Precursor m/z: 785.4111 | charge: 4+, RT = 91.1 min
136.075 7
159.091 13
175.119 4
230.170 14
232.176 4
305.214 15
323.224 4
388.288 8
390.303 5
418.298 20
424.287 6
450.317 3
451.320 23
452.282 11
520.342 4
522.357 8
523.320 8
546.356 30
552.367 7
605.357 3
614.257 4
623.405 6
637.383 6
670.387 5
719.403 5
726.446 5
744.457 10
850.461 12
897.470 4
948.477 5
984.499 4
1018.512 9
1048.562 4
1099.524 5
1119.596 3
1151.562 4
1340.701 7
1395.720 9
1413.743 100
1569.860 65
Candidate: (+304.21)-LQPTWNDLGDK(+304.21)YN(+0.98)SMEDAK(+304.21)
Estimated confidence: 95%
PTMs: a TMTpro tag on the N-terminus, a TMTpro tag on K11, deamidation on N13 and a TMTpro tag on K19; Calculated mass: 3137.6161 Da; Share of listed intensity explained: 35%; Bonds covered: 9 of 18; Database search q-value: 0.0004; From protein: Thioredoxin domain-containing protein 5 (Txndc5, Q91W90); Position in protein: 81-99; Protein's organism: Mus musculus; Order not fixed by the main ion series: P3-T4, W5-Y12, M15-E16
Identified fragments:
136.075 7 immonium Y
159.091 13 immonium W
175.119 4 none
230.170 14 none
232.176 4 none
305.214 15 tag ion
323.224 4 none
388.288 8 none
390.303 5 a(1)
418.298 20 b(1)
424.287 6 none
450.317 3 none
451.320 23 y(1)
452.282 11 none
520.342 4 none
522.357 8 y(2)
523.320 8 none
546.356 30 b(2)
552.367 7 none
605.357 3 int. GDK(+304.21)
614.257 4 int. PTWND
623.405 6 none
637.383 6 y(3)
670.387 5 none
719.403 5 none
726.446 5 b(4)-H2O
744.457 10 b(4)
850.461 12 none
897.470 4 y(5)
948.477 5 none
984.499 4 y(6)
1018.512 9 none
1048.562 4 none
1099.524 5 y(7)
1119.596 3 none
1151.562 4 none
1340.701 7 none
1395.720 9 none
1413.743 100 none
1569.860 65 none

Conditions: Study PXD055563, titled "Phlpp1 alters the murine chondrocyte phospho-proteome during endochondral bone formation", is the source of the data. Source organism: Mus musculus. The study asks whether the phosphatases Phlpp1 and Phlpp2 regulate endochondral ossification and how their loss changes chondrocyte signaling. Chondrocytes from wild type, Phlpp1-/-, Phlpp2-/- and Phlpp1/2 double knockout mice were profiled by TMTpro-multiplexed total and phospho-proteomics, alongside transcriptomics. The sample: material: chondrocytes; extract: total protein (unenriched); fraction: 04. Digestion: trypsin. Data acquired on Orbitrap Fusion Lumos.